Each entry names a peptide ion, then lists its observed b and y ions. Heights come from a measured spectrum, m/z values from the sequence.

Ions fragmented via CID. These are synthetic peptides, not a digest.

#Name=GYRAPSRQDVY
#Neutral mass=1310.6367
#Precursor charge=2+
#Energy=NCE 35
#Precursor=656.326
| mz | Abund % | label |
| :-: | :-: | :-: |
| 377.19 | 7 | b3 |
| 394.71 | 5 | b7^2 |
| 448.23 | 3 | b4 |
| 458.74 | 3 | b8^2 |
| 468.23 | 7 | y8^2 |
| 516.25 | 100 | b9^2 |
| 546.28 | 1 | y9^2 |
| 565.79 | 7 | b10^2 |
| 632.32 | 2 | b6 |
| 864.42 | 9 | y7 |
| 935.46 | 9 | y8 |
//

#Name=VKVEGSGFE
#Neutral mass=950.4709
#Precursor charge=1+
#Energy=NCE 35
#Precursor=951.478
| mz | Abund % | label |
| :-: | :-: | :-: |
| 295.13 | 2 | y2 |
| 327.24 | 2 | b3 |
| 439.18 | 3 | y4 |
| 456.28 | 15 | b4 |
| 496.20 | 5 | y5 |
| 513.30 | 7 | b5 |
| 600.34 | 14 | b6 |
| 625.25 | 19 | y6 |
| 657.36 | 13 | b7 |
| 724.31 | 27 | y7 |
| 804.43 | 100 | b8 |
| 852.41 | 8 | y8 |
//

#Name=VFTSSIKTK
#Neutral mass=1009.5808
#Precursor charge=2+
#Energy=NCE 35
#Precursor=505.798
| mz | Abund % | label |
| :-: | :-: | :-: |
| 247.14 | 22 | b2 |
| 248.16 | 6 | y2 |
| 348.19 | 8 | b3 |
| 376.26 | 4 | y3 |
| 382.73 | 19 | y7^2 |
| 435.22 | 1 | b4 |
| 456.26 | 31 | y8^2 |
| 489.34 | 10 | y4 |
| 576.37 | 9 | y5 |
| 635.34 | 3 | b6 |
| 663.40 | 23 | y6 |
| 763.43 | 2 | b7 |
| 764.45 | 100 | y7 |
| 864.48 | 5 | b8 |
| 911.52 | 5 | y8 |
//

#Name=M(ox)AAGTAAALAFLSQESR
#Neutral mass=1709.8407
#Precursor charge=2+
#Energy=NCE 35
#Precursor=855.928
| mz | Abund % | label |
| :-: | :-: | :-: |
| 262.15 | 10 | y2 |
| 290.12 | 3 | b3 |
| 347.14 | 2 | b4 |
| 391.19 | 12 | y3 |
| 448.19 | 5 | b5 |
| 469.24 | 2 | y8^2 |
| 519.25 | 42 | y4 |
| 525.78 | 7 | y9^2 |
| 590.26 | 11 | b7 |
| 606.28 | 100 | y5 |
| 632.34 | 2 | y12^2 |
| 661.30 | 13 | b8 |
| 682.86 | 3 | y13^2 |
| 711.37 | 7 | y14^2 |
| 719.37 | 53 | y6 |
| 746.89 | 5 | y15^2 |
| 774.38 | 27 | b9 |
| 782.41 | 9 | y16^2 |
| 845.42 | 30 | b10 |
| 866.44 | 95 | y7 |
| 937.47 | 91 | y8 |
| 992.49 | 27 | b11 |
| 1050.56 | 51 | y9 |
| 1105.57 | 46 | b12 |
| 1121.59 | 53 | y10 |
| 1192.63 | 71 | y11 |
| 1263.67 | 30 | y12 |
| 1320.66 | 9 | b14 |
| 1364.72 | 7 | y13 |
| 1421.74 | 22 | y14 |
| 1449.70 | 12 | b15 |
| 1492.78 | 5 | y15 |
| 1536.74 | 6 | b16 |
//

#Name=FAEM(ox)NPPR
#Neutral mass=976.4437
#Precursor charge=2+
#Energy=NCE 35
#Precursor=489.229
| mz | Abund % | label |
| :-: | :-: | :-: |
| 175.12 | 13 | y1 |
| 219.11 | 28 | b2 |
| 242.14 | 2 | y4^2 |
| 272.17 | 21 | y2 |
| 315.66 | 2 | y5^2 |
| 348.16 | 15 | b3 |
| 369.22 | 100 | y3 |
| 380.18 | 41 | y6^2 |
| 415.69 | 26 | y7^2 |
| 483.27 | 63 | y4 |
| 495.19 | 3 | b4 |
| 609.23 | 33 | b5 |
| 630.30 | 35 | y5 |
| 706.29 | 5 | b6 |
| 759.35 | 60 | y6 |
| 803.34 | 4 | b7 |
| 830.38 | 13 | y7 |
//

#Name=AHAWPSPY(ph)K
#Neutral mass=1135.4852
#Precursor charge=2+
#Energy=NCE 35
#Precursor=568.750
| mz | Abund % | label |
| :-: | :-: | :-: |
| 209.10 | 46 | b2 |
| 280.14 | 56 | b3 |
| 390.14 | 2 | y2 |
| 466.22 | 45 | b4 |
| 487.20 | 23 | y3 |
| 533.23 | 18 | y8^2 |
| 574.23 | 4 | y4 |
| 650.30 | 5 | b6 |
| 671.28 | 100 | y5 |
| 857.36 | 40 | y6 |
| 928.40 | 62 | y7 |
| 990.39 | 3 | b8 |
//